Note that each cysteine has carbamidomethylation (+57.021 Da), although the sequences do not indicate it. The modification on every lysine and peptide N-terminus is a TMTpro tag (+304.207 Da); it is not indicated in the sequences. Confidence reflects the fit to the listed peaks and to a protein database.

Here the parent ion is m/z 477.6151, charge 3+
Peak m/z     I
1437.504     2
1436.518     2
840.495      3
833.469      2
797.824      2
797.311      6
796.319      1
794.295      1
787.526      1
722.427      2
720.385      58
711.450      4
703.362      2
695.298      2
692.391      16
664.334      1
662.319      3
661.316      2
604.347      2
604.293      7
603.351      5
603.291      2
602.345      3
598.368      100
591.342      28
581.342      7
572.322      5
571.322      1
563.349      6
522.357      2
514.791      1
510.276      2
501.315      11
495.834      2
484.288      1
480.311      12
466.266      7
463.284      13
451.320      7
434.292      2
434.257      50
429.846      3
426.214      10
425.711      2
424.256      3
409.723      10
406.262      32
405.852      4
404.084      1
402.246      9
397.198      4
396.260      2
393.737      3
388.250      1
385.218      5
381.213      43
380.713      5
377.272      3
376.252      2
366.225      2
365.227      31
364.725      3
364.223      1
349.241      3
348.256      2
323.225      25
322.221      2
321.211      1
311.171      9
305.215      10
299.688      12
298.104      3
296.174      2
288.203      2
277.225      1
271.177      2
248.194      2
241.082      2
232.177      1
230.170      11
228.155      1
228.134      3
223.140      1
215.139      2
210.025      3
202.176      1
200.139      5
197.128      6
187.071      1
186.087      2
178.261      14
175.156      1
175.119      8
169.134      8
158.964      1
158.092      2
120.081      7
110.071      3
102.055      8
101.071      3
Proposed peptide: TGQEIPVNLR, 0.99
Modified residues: only the fixed ones
Molecular formula: C56[13C]7H108N16[15N]2O19
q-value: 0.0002
Source protein: Cytosolic non-specific dipeptidase (Cndp2, Q9D1A2)
Species: Mus musculus
Observed mass: 1429.823 Da
Stretches of unproven order: none
Annotation:
175.12,y1
288.20,y2
402.25,y3
501.32,y4
598.37,y5
299.69,y5²⁺
711.45,y6
840.50,y7
406.26,b1
463.28,b2
591.34,b3
720.39,b4
833.47,b5
158.09,y1-NH3
271.18,y2-NH3
385.22,y3-NH3
484.29,y4-NH3
581.34,y5-NH3
703.36,b4-NH3
563.35,a3
692.39,a4
169.13,int(PV-CO)
186.09,int(GQ)
197.13,int(PV)
200.14,int(NL-CO)
228.13,int(NL)
311.17,int(PVN)
424.26,int(IPVN)
101.07,imm(Q)
102.06,imm(E)
305.22,cleaved tag

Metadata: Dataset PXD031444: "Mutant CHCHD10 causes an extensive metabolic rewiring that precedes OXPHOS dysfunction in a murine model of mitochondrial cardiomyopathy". The sample derives from Mus musculus. Recorded for this sample: material: heart. Protein cleavage by trypsin. How were the spectra acquired? On Orbitrap Fusion Lumos, using HCD.